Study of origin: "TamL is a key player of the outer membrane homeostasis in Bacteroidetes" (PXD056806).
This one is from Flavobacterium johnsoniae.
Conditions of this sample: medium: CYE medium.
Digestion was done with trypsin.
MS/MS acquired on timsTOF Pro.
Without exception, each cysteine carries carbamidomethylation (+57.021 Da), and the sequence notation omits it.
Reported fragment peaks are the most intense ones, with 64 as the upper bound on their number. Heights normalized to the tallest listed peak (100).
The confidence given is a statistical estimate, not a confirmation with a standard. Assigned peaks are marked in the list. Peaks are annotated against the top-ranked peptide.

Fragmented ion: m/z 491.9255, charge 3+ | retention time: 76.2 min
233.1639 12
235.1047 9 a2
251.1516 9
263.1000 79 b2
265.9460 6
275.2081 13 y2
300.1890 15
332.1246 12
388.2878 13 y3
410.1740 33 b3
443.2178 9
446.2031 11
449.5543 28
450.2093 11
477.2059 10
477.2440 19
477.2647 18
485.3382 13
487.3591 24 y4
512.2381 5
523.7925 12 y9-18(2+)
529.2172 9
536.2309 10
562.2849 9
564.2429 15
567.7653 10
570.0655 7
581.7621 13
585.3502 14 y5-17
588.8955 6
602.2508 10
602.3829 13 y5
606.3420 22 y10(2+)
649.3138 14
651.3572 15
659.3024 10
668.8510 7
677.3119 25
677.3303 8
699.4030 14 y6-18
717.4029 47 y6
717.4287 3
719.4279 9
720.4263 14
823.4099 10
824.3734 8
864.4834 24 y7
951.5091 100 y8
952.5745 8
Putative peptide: FDFISFDDVLKK - 0.99
PTMs: none
Chemical formula: C71H104N14O20
Backbone bonds with an ion: 9 of 11
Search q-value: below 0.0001
Species: Flavobacterium johnsoniae
Neutral mass: 1472.755 Da